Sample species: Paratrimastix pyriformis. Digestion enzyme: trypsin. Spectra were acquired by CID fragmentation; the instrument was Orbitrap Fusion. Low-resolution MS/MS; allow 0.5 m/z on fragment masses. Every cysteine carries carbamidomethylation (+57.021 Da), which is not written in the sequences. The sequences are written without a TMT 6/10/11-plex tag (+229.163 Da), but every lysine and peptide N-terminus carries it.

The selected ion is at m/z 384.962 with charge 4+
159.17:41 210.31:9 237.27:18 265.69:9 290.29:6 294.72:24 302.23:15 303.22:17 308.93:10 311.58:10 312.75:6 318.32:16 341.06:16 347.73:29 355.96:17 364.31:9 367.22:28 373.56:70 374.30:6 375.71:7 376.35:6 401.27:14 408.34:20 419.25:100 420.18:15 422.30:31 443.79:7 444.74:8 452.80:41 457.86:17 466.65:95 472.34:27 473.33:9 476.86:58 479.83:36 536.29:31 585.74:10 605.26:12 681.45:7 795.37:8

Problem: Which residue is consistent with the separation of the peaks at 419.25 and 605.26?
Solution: The observed gap, 186.01, agrees with the residue mass of tryptophan (W), 186.08.

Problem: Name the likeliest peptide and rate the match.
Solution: HVLDTHWPFR (prob. 99%)

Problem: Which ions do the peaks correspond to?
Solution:
159.17: immonium W
210.31: y3++
290.29: b3++
303.22: y4++
347.73: b4++
367.22: b1
373.56: b7+++
401.27: y3-H2O
419.25: y3
420.18: y3 13C
422.30: y6++
457.86: b6-H2O++
466.65: b6++
479.83: y7++
536.29: y8++
585.74: y9++
605.26: y4
795.37: b5